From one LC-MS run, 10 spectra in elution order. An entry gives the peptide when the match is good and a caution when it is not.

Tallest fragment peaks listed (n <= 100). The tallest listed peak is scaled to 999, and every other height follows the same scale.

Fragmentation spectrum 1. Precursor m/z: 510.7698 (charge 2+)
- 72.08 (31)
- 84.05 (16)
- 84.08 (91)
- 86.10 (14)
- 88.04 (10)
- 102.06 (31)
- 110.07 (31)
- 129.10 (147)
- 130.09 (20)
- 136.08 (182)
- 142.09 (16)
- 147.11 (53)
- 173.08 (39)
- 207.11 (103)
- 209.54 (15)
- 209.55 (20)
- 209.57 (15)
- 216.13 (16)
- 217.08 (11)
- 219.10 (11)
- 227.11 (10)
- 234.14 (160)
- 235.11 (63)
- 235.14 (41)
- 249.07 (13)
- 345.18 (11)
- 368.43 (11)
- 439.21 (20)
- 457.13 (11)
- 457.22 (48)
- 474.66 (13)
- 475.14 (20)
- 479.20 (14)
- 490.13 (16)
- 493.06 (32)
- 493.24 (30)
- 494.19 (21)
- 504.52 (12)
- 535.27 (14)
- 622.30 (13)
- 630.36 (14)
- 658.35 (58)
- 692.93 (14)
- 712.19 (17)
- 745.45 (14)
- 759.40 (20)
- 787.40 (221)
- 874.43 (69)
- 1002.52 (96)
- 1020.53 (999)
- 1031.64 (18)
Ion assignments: 147.11: y1 +K, 234.14: y2 +S, 535.27: y5 +TAE, 658.35: b6, 787.40: b7 +E, 874.43: b8 +S, 129.10: y1-H2O, 130.09: y1-NH3, 216.13: y2-H2O, 345.18: y3-H2O, 227.11: b2-NH3, 630.36: a6, 759.40: a7, 1020.53: precursor, 84.05: immonium E-H2O, 84.08: immonium K-NH3, 86.10: immonium L/I, 102.06: immonium E
Shortlist:
- SRLETAESK (prob. 90%)
Calculated monoisotopic mass: 1019.5247 Da
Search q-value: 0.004
Protein's organism: Homo sapiens
Neutral mass: 1019.525 Da
Order not fixed by the main ion series: S1-E4, T5-A6

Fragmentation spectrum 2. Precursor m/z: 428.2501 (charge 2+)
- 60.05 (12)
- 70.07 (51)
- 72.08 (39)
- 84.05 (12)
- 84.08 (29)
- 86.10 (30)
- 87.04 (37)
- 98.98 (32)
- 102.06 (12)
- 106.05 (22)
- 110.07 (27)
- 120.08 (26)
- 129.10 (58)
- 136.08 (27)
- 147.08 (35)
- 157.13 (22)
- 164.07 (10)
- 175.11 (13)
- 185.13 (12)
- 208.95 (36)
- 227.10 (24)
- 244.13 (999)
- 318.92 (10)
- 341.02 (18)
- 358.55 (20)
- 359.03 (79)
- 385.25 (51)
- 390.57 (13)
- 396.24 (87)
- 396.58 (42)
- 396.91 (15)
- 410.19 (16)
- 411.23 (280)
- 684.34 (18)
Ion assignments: no ion series assigned
Shortlist: none found
Neutral mass: 854.486 Da

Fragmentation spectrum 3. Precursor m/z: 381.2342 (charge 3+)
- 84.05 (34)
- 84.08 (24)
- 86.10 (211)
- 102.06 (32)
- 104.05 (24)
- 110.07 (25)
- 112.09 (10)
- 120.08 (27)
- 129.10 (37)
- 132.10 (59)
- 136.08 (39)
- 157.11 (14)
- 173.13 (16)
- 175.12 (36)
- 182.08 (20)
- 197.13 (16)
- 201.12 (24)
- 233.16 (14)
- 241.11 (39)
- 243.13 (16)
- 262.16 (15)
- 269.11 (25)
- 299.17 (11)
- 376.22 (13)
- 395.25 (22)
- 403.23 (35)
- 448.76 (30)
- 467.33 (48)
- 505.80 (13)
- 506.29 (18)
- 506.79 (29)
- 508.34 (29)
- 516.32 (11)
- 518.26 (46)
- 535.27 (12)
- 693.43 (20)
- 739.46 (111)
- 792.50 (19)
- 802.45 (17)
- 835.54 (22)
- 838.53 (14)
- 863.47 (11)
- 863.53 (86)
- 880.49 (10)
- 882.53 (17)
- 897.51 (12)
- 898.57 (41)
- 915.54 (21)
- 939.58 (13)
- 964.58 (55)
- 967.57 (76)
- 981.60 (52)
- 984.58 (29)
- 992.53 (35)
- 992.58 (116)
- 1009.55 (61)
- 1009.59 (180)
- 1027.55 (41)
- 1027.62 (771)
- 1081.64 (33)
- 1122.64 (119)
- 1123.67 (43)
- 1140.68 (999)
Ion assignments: 175.12: y1 +R, 403.23: y3 +VE, 518.26: y4 +D, 157.11: b2++ +RR, 739.46: b6, 838.53: b7 +V, 967.57: b8 +E, 395.25: b3-NH3, 508.34: b4-NH3, 939.58: a8, 84.05: immonium E-H2O, 86.10: immonium L/I, 102.06: immonium E, 112.09: immonium R-NH3
Shortlist:
- RRVLVDVER (prob. 65%)
- something else (prob. 35%)
Neutral mass: 1140.681 Da

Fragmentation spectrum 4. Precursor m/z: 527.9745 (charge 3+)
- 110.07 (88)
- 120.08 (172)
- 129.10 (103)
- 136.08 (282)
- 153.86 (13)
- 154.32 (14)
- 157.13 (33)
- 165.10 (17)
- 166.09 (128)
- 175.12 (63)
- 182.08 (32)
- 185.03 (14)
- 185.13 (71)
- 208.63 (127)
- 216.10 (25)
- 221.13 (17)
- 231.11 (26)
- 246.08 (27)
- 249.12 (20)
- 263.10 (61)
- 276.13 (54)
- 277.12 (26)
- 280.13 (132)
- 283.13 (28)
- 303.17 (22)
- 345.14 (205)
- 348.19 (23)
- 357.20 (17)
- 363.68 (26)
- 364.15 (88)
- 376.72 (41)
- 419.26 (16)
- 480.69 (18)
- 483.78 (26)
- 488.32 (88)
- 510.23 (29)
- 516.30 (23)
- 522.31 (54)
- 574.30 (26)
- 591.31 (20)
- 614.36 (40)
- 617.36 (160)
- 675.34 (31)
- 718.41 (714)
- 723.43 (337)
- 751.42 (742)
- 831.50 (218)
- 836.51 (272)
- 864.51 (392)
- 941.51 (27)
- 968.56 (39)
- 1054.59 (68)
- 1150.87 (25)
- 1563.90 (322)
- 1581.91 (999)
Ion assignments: 175.12: y1 +R, 488.32: y4 +SIL, 617.36: y5 +E, 718.41: y6 +T, 831.50: y7 +L, 968.56: y8 +H, 614.36: b5, 751.42: b6 +H, 864.51: b7 +L, 591.31: b10++ +TES, 723.43: a6, 836.51: a7, 522.31: precursor-NH3+++, 1581.91: precursor, 110.07: immonium H
Shortlist:
- KRLSEHLTESILR (prob. 99%)
Calculated monoisotopic mass: 1580.8998 Da
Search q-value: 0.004
Protein's organism: Homo sapiens
Neutral mass: 1580.902 Da
Order not fixed by the main ion series: K1-E5

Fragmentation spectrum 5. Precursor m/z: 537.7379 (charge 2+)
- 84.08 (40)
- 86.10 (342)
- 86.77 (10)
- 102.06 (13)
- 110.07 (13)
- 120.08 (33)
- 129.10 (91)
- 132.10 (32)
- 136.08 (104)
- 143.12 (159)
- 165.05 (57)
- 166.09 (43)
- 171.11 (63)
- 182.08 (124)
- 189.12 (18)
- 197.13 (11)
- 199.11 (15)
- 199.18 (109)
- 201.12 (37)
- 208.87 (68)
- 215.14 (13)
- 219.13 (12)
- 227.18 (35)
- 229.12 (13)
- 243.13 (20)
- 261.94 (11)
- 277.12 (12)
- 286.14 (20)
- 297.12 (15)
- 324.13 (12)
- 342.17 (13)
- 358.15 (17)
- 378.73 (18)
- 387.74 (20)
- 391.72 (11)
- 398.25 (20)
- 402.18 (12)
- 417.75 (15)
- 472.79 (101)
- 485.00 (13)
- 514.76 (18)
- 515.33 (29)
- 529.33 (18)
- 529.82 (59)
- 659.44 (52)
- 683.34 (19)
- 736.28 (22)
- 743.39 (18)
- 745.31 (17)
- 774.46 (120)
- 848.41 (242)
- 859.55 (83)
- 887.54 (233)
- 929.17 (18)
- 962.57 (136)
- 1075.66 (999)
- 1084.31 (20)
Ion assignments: no ion series assigned
Shortlist: not identified
Neutral mass: 1073.461 Da

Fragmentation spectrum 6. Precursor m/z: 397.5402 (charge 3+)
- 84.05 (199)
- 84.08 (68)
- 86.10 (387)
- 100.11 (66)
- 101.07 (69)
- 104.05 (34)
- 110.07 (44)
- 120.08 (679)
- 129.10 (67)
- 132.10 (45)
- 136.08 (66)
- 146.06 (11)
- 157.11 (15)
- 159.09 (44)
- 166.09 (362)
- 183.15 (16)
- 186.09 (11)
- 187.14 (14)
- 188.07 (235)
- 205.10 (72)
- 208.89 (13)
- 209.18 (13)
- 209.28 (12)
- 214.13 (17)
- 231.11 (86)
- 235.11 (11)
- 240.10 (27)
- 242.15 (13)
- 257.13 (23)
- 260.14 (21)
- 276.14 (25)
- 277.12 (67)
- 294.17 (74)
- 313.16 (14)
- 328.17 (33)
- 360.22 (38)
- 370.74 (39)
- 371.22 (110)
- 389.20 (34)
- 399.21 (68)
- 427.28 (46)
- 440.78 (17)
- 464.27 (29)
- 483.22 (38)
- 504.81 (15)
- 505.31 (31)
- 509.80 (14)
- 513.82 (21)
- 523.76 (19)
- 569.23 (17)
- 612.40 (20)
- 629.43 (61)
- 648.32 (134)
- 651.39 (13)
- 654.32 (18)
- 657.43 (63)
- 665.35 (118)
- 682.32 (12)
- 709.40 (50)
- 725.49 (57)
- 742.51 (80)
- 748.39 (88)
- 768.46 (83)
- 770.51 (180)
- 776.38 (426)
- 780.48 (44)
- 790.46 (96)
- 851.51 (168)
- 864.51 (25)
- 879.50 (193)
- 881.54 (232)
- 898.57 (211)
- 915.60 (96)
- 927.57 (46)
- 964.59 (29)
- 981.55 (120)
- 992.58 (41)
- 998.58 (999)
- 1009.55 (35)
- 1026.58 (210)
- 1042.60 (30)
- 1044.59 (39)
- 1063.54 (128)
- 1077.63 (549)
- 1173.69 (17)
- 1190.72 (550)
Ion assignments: no ion series assigned
Shortlist: none found
Neutral mass: 1189.599 Da

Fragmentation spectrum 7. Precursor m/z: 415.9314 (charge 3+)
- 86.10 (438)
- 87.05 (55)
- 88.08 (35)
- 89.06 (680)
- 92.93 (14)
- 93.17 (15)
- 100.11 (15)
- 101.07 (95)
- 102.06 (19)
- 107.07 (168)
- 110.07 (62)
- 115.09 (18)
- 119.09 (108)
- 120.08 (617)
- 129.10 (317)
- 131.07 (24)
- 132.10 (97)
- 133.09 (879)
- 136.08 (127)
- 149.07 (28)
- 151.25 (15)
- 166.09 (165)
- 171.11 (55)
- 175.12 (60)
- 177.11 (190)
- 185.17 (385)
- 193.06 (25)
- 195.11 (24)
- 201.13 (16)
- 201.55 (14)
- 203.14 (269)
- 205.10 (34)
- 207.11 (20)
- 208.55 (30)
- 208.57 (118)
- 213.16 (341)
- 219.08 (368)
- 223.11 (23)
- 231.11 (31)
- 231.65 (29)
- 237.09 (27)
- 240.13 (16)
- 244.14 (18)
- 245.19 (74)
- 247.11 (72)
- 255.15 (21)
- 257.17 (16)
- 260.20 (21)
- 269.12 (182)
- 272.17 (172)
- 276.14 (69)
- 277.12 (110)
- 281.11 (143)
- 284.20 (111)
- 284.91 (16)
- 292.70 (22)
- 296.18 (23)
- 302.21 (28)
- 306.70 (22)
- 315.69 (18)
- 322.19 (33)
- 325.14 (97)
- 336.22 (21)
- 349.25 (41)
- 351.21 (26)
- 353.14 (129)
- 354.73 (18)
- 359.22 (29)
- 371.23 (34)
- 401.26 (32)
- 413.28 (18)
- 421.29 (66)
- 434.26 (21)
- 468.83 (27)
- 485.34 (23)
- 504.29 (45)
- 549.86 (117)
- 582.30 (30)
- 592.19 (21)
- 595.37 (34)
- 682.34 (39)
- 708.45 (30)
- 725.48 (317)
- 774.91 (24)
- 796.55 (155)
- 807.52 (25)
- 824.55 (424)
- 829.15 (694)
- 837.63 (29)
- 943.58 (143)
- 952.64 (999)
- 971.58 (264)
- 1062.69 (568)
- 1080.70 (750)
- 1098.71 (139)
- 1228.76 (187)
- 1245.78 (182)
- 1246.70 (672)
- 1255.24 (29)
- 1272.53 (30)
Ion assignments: 166.09: y1 +F, 257.17: b4++, 306.70: b5++ +V, 725.48: b6 +L, 824.55: b7 +V, 952.64: b8 +K, 1080.70: b9 +Q, 276.14: y2-H2O, 277.12: y2-NH3, 296.18: b2-NH3, 595.37: b5-NH3, 708.45: b6-NH3, 354.73: b6-NH3++, 807.52: b7-NH3, 1062.69: b9-H2O, 796.55: a7, 1245.78: precursor, 413.28: int SLVL, 86.10: immonium L/I, 101.07: immonium Q, 120.08: immonium F
Shortlist:
- RRSLVLVKQF (prob. 95%)
Calculated monoisotopic mass: 1244.7717 Da
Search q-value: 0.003
Protein's organism: Homo sapiens
Neutral mass: 1244.772 Da
Order not fixed by the main ion series: R1-L4

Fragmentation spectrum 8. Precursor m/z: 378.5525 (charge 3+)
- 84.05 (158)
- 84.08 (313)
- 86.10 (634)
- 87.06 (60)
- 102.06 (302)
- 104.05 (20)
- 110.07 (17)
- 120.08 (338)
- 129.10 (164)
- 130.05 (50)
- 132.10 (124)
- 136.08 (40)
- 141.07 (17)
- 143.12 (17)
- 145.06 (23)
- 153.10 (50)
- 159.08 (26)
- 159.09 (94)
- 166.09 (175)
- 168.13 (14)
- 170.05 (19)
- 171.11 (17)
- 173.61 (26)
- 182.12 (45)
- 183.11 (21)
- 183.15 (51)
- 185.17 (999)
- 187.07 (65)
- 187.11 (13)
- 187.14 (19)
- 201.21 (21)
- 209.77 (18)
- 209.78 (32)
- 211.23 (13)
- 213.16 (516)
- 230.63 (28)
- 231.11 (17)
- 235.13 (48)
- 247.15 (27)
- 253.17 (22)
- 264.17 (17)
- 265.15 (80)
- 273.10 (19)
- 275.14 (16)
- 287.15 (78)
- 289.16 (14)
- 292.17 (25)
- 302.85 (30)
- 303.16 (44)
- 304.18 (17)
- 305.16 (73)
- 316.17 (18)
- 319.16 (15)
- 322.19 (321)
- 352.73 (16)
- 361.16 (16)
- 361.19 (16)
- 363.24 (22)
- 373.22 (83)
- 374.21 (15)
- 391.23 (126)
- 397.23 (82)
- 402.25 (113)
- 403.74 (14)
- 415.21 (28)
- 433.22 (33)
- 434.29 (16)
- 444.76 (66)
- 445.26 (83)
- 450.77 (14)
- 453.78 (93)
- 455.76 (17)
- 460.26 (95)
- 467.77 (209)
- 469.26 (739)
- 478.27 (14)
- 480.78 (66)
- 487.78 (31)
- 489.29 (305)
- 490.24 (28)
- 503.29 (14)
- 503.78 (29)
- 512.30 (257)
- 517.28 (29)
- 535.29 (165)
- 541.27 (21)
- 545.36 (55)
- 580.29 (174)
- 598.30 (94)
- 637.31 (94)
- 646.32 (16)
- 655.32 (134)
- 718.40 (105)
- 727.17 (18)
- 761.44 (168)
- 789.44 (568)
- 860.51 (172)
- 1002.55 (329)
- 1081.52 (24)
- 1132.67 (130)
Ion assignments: no ion series assigned
Shortlist: unassigned
Neutral mass: 1132.636 Da
Part of the spectrum fits: KYVSGEFRF (3+, m/z 378.20): 166.09: y1, 292.17: b2, 322.19: y2, 391.23: b3, 469.26: y3, 478.27: b4, 535.29: b5, 598.30: y4, 655.32: y5

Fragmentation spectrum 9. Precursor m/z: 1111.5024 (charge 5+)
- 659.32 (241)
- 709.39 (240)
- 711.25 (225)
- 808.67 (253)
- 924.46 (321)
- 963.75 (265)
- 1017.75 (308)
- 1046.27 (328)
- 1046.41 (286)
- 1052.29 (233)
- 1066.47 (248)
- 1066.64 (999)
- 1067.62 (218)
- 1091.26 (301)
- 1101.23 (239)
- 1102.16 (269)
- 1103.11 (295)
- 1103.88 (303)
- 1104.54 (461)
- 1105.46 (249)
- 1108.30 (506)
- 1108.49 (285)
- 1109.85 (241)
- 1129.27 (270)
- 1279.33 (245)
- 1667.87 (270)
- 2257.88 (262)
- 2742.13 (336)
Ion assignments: no ion series assigned
Shortlist: unassigned
Neutral mass: 5552.476 Da

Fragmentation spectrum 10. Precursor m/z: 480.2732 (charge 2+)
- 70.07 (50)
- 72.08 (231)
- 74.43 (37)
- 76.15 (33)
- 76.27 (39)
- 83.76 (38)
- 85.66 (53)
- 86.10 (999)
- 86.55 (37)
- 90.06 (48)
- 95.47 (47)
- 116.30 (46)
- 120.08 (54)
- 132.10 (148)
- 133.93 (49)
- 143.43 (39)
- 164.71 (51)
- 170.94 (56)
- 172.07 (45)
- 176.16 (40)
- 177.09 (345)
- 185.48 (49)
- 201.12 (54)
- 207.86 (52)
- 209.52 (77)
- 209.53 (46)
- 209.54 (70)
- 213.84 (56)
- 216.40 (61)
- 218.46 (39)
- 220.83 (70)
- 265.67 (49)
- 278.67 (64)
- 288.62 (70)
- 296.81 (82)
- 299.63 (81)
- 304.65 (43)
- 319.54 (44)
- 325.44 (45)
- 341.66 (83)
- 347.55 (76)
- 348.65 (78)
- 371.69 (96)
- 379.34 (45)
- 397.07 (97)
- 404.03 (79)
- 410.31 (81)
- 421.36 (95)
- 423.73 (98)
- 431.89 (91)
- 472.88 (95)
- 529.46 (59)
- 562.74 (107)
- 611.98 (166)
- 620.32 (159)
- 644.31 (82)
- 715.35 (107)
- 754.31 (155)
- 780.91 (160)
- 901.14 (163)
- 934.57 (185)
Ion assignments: no ion series assigned
Shortlist: no peptide assigned
Neutral mass: 958.532 Da

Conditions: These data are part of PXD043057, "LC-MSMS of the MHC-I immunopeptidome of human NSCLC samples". The sample material stems from Homo sapiens. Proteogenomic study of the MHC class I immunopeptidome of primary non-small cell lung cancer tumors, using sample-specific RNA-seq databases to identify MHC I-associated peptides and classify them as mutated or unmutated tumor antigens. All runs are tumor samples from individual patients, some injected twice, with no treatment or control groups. Sample details: material: lung tumor tissue; clinical group: non-small cell lung carcinoma; extract: MHC class I immunoprecipitation (W6/32), eluted peptides. Measurement was carried out with no protease digestion. Spectrometer: orbitrap.